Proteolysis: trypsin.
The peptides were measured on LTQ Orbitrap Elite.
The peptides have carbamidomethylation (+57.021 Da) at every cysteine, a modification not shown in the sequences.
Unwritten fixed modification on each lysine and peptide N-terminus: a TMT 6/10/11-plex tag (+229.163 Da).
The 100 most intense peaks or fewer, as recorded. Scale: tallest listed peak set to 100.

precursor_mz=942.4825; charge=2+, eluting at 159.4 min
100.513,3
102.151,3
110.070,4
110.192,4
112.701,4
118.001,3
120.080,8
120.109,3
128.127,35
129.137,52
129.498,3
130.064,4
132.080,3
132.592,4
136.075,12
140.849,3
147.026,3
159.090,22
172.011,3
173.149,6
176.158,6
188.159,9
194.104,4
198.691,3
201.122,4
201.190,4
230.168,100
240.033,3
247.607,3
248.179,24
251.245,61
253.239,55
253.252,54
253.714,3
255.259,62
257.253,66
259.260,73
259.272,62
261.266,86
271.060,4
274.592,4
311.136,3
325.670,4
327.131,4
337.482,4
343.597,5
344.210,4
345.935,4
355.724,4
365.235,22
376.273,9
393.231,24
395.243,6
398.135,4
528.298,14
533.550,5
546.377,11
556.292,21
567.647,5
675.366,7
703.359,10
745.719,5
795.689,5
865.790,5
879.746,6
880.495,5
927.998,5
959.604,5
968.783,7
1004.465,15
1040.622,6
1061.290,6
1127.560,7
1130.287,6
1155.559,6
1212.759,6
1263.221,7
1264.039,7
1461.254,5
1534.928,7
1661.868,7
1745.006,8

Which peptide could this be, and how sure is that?
YYFWDYGNGLK, good, 95%

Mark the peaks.
imm(F) (120.08) | reporter ion (128.13) | reporter ion (129.14) | imm(Y) (136.08) | imm(W) (159.09) | tag ion (230.17) | a1 (365.24) | y1 (376.27) | b1 (393.23) | a2 (528.30) | y3 (546.38) | b2 (556.29) | a3 (675.37) | b3 (703.36) | y6 (880.50) | b5 (1004.47)

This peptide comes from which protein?
Signal peptidase complex subunit 3 (MGAL_10B076934, A0A8B6FDM2), residues 127 to 137.

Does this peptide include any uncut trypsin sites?
The peptide contains none.